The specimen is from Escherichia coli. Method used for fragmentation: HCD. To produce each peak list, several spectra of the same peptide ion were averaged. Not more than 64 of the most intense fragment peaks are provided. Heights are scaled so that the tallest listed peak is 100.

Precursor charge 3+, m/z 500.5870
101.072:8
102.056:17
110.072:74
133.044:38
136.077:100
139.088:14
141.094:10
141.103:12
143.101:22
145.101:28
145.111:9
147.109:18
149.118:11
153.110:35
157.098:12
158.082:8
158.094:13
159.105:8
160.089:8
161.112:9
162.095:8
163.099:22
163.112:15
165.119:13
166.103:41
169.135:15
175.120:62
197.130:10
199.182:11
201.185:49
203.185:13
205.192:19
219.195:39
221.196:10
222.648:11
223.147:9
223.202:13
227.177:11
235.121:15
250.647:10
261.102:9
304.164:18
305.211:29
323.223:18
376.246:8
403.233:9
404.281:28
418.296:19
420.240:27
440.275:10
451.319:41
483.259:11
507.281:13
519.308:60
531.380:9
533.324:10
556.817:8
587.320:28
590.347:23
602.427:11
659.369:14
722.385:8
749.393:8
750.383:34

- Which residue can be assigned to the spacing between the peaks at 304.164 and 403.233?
  The separation is 99.069, consistent with valine (V) at residue mass 99.068.

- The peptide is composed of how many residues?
  A total of 10 residues.

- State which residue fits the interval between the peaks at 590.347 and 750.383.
  The two peaks differ by 160.036; this matches cysteine (C) with carbamidomethylation, residue mass 160.031.

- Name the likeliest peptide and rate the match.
  - [+304.2054]-VDAC[+57.0215]YSPVER	0.99

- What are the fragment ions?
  {"175.12": "y1", "304.16": "y2", "403.23": "y3", "250.65": "y4(2+)", "587.32": "y5", "404.28": "b1", "519.31": "b2", "590.35": "b3", "750.38": "b4", "158.09": "y1-NH3", "483.26": "y4-NH3", "722.39": "a4", "102.06": "Imm-E", "133.04": "Imm-C(cam)", "136.08": "Imm-Y", "305.21": "tag ion"}

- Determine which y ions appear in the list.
  y1, y2, y3, y4 and y5.

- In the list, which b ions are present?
  b1, b2, b3 and b4.